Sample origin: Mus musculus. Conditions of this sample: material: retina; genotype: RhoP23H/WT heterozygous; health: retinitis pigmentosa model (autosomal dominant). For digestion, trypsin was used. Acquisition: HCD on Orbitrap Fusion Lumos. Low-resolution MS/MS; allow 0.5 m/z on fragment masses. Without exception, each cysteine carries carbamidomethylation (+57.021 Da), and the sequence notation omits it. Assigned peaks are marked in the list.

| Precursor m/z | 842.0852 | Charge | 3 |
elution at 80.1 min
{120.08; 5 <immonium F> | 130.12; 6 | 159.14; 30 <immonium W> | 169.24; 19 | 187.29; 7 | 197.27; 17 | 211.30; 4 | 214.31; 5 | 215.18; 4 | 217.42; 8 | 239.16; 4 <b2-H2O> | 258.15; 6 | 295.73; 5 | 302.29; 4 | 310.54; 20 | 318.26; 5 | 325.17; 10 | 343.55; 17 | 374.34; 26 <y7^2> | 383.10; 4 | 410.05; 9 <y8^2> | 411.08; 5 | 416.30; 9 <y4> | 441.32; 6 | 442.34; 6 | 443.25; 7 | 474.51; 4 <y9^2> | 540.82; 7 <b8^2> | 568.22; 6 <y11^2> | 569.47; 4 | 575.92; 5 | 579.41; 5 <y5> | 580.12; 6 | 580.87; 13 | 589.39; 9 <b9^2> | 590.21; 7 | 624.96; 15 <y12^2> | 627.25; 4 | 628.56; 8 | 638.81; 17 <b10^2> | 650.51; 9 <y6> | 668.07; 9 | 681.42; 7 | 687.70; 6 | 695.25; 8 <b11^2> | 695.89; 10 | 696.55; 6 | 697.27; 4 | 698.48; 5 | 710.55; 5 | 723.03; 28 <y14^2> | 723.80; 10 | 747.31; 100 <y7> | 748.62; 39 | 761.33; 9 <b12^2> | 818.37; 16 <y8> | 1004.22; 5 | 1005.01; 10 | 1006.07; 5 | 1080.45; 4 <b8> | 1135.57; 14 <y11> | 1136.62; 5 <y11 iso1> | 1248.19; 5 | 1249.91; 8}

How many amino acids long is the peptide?
It has 22 residues.

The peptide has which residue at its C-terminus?
Arginine (R)

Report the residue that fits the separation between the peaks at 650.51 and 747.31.
Taking the difference yields 96.80, in agreement with proline (P), residue mass 97.05.

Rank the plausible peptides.
QKEFFDVWPVLMGEAPAYSGPR, probability 99%

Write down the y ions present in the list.
y4, y5, y6, y7, y8, y9, y11, y12 and y14.